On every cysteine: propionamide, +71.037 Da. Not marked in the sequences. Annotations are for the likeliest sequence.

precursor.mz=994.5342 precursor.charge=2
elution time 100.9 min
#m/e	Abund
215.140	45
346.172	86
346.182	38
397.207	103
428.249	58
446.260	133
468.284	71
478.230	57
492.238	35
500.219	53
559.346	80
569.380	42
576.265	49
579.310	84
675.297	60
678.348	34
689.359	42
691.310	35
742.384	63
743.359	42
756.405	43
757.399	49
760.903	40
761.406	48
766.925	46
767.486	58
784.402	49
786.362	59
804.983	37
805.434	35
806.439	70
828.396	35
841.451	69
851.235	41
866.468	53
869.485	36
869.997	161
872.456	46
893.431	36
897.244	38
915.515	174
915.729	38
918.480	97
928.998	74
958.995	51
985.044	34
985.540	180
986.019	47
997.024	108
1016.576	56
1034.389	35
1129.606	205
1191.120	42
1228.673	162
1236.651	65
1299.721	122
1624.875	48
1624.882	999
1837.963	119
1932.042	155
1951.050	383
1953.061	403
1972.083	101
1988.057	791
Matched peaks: [(446.26, "y4"), (559.35, "y5"), (915.52, "y8"), (1129.61, "y10"), (1228.67, "y11"), (1299.72, "y12"), (1624.88, "y15"), (869.49, "y16++"), (576.27, "b5"), (689.36, "b6"), (428.25, "y4-H2O"), (346.17, "b3-H2O"), (742.38, "b7-H2O"), (841.45, "b8-H2O"), (985.54, "p-H2O++"), (986.02, "p-NH3++"), (1988.06, "p"), (397.21, "int(PDLA)")]
Plausible peptides:
1) YSIPDLAVDVEQVIGLEK, probability 0.99
Theoretical neutral mass: 1987.0514 Da | Share of listed intensity explained: 50%

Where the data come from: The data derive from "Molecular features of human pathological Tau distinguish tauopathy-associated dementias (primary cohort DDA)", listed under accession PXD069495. Origin (species): Homo sapiens. Sample details: material: cerebral cortex; clinical group: Alzheimer disease; extract: sarkosyl-insoluble fraction. Enzyme: trypsin. MS instrument: timsTOF Pro.